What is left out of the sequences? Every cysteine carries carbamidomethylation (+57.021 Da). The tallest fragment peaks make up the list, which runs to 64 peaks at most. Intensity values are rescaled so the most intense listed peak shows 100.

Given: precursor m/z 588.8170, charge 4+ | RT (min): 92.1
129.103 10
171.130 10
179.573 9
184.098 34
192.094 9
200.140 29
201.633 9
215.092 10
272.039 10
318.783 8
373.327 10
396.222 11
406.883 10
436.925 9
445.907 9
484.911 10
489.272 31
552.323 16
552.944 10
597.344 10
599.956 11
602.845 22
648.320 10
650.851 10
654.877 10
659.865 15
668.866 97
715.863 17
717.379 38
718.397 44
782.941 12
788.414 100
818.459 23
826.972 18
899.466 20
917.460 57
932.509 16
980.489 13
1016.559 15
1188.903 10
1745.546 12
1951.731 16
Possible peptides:
#1 AKQPVKDGPLSTNVEAK(succ)LNDK, 0.90
Mods: succinylation on K17 | Molecular formula: C101H170N28O36 | Error: +2.4 ppm | Share of listed intensity explained: 56% | Cleavages seen: 6 of 20 | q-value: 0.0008 | Protein match: Non-selective voltage-gated ion channel 1 (POR1, P04840) | Measured neutral mass: 2351.239 Da | Order not shown by the fragments: A1-K2, Q3-N13, L18-K21
Annotation: [(489.272, "y4"), (717.379, "y5"), (788.414, "y6"), (917.460, "y7"), (200.140, "b2"), (668.866, "b13^2"), (718.397, "b14^2"), (932.509, "b17^2"), (129.103, "y1-18"), (552.323, "b11-18^2"), (602.845, "b12-18^2"), (659.865, "b13-18^2")]

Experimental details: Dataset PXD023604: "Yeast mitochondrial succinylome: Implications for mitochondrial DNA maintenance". Sample origin: Saccharomyces cerevisiae. Conditions of this sample: material: mitochondria (mitoplasts); genotype: wild type; extract: anti-succinyllysine enrichment. Enzyme: trypsin. MS/MS on LTQ Orbitrap Elite, fragmentation by HCD.